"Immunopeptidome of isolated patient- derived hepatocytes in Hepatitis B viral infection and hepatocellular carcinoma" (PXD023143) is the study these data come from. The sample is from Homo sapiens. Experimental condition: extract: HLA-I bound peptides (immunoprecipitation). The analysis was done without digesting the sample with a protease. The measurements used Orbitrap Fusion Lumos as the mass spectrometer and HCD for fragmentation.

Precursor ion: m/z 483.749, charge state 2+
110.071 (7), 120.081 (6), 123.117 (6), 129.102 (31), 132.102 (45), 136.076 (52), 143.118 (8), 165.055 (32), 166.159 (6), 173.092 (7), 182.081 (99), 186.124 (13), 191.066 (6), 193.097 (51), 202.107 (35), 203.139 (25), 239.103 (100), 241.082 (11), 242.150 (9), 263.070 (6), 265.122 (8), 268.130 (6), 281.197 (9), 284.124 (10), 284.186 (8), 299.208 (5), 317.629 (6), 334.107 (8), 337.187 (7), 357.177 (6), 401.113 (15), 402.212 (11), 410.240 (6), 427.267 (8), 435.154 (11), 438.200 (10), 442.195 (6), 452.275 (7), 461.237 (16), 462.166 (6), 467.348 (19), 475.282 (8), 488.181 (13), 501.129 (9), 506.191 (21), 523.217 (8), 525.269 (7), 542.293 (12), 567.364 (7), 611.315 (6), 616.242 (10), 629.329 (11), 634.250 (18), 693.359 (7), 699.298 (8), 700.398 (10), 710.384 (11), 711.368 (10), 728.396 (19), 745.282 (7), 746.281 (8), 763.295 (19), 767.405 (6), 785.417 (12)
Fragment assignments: immonium Y at 136.08, y1 at 182.08, b2 at 186.12, y2 at 239.10, b3-H2O at 281.20, b3 at 299.21, int. LQD at 357.18, b4-NH3 at 410.24, b4 at 427.27, b5-NH3 at 525.27, b5 at 542.29, b6-H2O at 611.32, b6 at 629.33, a7 at 700.40, b7-H2O at 710.38, b7-NH3 at 711.37, b7 at 728.40, b8-H2O at 767.41, b8 at 785.42
Candidate sequences:
1. GKLQDSVGY [99%]
Modifications: none | Calculated monoisotopic mass: 965.4818 Da | Share of listed intensity explained: 41% | Backbone bonds with an ion: 7 of 8 | Protein match: Microsomal triglyceride transfer protein large subunit (MTTP, P55157) | Species: Homo sapiens | Precursor neutral mass: 965.483 Da | Order not fixed by the main ion series: G1-K2